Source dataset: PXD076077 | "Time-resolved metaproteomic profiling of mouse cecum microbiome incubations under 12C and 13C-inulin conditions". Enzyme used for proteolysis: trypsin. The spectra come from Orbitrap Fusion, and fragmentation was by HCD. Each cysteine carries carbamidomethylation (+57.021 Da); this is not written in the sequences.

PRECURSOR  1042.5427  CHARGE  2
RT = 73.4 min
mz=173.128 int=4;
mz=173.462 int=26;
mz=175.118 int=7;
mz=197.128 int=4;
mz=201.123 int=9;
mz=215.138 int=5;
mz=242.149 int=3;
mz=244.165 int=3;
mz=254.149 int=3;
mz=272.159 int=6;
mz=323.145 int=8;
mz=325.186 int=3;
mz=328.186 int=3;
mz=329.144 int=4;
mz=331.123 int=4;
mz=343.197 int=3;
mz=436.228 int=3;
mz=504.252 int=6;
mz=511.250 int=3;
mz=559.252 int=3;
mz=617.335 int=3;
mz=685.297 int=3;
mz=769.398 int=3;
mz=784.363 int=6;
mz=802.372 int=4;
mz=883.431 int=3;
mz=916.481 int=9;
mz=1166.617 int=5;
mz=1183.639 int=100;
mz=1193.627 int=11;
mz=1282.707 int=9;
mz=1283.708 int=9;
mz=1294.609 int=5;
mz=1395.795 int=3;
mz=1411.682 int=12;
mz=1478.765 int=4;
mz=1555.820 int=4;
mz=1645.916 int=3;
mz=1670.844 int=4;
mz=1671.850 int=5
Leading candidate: TVAAADCLVPGIGEIIGGSQR
Estimated confidence: very high, 99%
Modified residues: only the fixed ones
Molecular formula: C88H150N26O30S
Backbone bonds with an ion: 12 of 20
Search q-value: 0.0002
Neutral mass: 2083.071 Da
Annotated peaks:
mz=173.128 int=4 a2;
mz=173.462 int=26 none;
mz=175.118 int=7 y1;
mz=197.128 int=4 int VP;
mz=201.123 int=9 b2;
mz=215.138 int=5 none;
mz=242.149 int=3 int VAA;
mz=244.165 int=3 a3;
mz=254.149 int=3 b3-H2O;
mz=272.159 int=6 b3;
mz=323.145 int=8 none;
mz=325.186 int=3 b4-H2O;
mz=328.186 int=3 none;
mz=329.144 int=4 int AAAD;
mz=331.123 int=4 none;
mz=343.197 int=3 b4;
mz=436.228 int=3 none;
mz=504.252 int=6 y5;
mz=511.250 int=3 b6-H2O;
mz=559.252 int=3 none;
mz=617.335 int=3 y6;
mz=685.297 int=3 none;
mz=769.398 int=3 none;
mz=784.363 int=6 b8-H2O;
mz=802.372 int=4 b8;
mz=883.431 int=3 b9-H2O;
mz=916.481 int=9 y9;
mz=1166.617 int=5 y12-NH3;
mz=1183.639 int=100 y12;
mz=1193.627 int=11 none;
mz=1282.707 int=9 y13;
mz=1283.708 int=9 y13 isotope;
mz=1294.609 int=5 none;
mz=1395.795 int=3 y14;
mz=1411.682 int=12 none;
mz=1478.765 int=4 none;
mz=1555.820 int=4 y15;
mz=1645.916 int=3 none;
mz=1670.844 int=4 y16;
mz=1671.850 int=5 y16 isotope